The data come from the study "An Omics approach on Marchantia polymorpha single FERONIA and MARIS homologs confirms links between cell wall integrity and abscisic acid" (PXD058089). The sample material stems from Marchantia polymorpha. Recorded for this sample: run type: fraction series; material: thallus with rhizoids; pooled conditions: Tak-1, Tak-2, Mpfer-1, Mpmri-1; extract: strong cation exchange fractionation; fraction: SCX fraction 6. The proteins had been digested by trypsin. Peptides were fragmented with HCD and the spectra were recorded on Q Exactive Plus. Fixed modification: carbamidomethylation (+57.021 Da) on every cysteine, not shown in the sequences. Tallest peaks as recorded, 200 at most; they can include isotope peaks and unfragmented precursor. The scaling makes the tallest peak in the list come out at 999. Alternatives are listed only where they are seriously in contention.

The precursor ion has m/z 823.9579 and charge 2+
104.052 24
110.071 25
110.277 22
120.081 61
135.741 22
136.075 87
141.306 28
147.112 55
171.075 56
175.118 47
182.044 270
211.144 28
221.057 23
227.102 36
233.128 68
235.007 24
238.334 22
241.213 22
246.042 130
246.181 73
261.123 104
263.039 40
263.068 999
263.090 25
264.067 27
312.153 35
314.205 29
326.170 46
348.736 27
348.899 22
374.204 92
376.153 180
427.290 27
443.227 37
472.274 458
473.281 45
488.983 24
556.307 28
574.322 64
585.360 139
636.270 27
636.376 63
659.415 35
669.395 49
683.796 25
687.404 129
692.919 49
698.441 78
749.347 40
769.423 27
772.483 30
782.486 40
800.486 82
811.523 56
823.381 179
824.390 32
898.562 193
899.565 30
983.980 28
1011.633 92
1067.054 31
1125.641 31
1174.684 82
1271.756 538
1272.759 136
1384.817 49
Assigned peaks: 104.052 Imm-M, 136.075 Imm-Y, 147.112 y1, 211.144 internal-LP, 227.102 internal-PE, 233.128 internal-PY-CO, 246.181 y2, 261.123 internal-PY, 263.068 b2, 312.153 b3-CH4SO, 314.205 internal-LSL, 326.170 internal-PEV, 374.204 internal-LPY, 376.153 b3, 427.290 internal-LSLL, 472.274 y4, 473.281 y4 M+1, 574.322 internal-PYLSL, 585.360 y5, 636.270 b5, 636.376 y11^2, 687.404 internal-PYLSLL, 692.919 y12^2, 698.441 y6, 749.347 b6, 811.523 y7, 898.562 y8, 899.565 y8 M+1, 1011.633 y9, 1174.684 y10, 1271.756 y11, 1272.759 y11 M+1, 1384.817 y12
Hits:
* DM[+15.9949]LPYLSLLLPEVK - 99%
Calculated monoisotopic mass: 1645.9001 Da
Precursor error: +0.7 ppm
Bonds covered: 11 of 13
Stretches of unproven order: D1-M2, P11-E12